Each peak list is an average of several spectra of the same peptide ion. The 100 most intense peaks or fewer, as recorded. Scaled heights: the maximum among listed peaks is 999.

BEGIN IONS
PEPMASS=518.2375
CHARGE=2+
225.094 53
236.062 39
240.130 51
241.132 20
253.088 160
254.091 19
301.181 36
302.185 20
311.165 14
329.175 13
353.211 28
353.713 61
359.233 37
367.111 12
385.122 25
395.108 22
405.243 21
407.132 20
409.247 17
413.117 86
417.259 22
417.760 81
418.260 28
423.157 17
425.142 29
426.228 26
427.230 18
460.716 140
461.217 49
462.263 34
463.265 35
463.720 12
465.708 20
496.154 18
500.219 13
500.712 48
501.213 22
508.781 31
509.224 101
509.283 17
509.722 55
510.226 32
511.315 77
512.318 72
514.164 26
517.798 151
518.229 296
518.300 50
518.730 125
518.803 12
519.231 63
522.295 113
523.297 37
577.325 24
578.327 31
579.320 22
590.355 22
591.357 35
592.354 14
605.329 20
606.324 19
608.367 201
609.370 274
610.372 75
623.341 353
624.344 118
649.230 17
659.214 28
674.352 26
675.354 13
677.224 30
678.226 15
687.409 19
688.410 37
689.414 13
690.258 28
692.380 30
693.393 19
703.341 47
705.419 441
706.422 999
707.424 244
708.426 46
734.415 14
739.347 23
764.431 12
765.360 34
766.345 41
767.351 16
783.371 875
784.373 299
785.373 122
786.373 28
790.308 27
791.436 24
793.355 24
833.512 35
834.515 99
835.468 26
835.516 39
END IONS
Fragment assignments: y3 359.233, y4 522.295, y5 623.341, y6 783.371, y7^2 460.716, b2 253.088, b3 413.117, b4 514.164, b5 677.224, b6 790.308, y5-H2O 605.329, y6-H2O 765.360, y6-NH3 766.345, b3-H2O 395.108, b4-H2O 496.154, b5-H2O 659.214, a2 225.094, a3 385.122, a5 649.230, p-H2O^2 509.224, p^2 518.229, int(C[Carbamidomethyl]TY-H2O) 407.132, int(C[Carbamidomethyl]TY) 425.142, b2 13C 254.091, y7^2 13C 461.217, p-H2O^2 13C 509.722, p-H2O^2 13C2 510.226, p^2 13C 518.730, p^2 13C2 519.231, y4 13C 523.297, y5 13C 624.344, b5 13C 678.226, y6-NH3 13C 767.351, y6 13C 784.373, y6 13C2 785.373, y6 13C3 786.373
What it could be:
- DHC[Carbamidomethyl]TYLAR (prob. 99%)
Matched intensity: 46%; Bond coverage: 6 of 7

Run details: The sample derives from Zea mays. Precursor fragmentation: CID.